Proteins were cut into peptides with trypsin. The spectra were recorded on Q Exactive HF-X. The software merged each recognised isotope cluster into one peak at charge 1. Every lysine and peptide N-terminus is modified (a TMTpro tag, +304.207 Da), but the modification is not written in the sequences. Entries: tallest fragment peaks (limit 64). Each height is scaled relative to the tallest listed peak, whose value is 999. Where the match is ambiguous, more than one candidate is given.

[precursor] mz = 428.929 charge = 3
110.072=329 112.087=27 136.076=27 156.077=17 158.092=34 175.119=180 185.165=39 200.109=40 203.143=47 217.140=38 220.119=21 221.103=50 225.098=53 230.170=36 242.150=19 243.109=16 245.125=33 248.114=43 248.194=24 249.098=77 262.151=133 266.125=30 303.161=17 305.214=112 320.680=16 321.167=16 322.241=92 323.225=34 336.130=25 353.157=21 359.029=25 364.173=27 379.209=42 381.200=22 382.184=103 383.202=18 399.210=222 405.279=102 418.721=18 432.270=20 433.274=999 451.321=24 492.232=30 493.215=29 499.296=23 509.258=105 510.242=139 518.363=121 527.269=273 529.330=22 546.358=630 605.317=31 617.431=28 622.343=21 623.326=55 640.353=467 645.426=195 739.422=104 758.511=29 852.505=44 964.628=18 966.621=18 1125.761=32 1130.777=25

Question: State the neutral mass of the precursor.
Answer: The value is 1283.765 Da, the product of (m/z − 1.00728) and 3.

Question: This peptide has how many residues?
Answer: 8 residues.

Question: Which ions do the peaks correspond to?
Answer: {"y1": 175.119, "y2": 262.151, "y3": 399.210, "y3++": 200.109, "y4": 527.269, "y5": 640.353, "y5++": 320.680, "y6": 739.422, "y7": 852.505, "b1": 433.274, "b2": 546.358, "b3": 645.426, "b4": 758.511, "y1-NH3": 158.092, "y2-NH3": 245.125, "y3-H2O": 381.200, "y3-NH3": 382.184, "y4-H2O": 509.258, "y4-NH3": 510.242, "y5-H2O": 622.343, "y5-NH3": 623.326, "b2-NH3": 529.330, "a1": 405.279, "a2": 518.363, "a3": 617.431, "HS internal": 225.098, "LQ internal": 242.150, "QH internal": 266.125, "QHS internal": 353.157, "LQH internal": 379.209, "H immonium": 110.072, "R-NH3 immonium": 112.087, "cleaved tag": 305.214}

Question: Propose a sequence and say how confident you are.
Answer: QLVLQHSR
Reliability: 0.99

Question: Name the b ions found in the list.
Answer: b1, b2, b3 and b4.

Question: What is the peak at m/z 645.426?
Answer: Identity of m/z 645.426: b3 - the first 3 residues (QLV), charge 1+.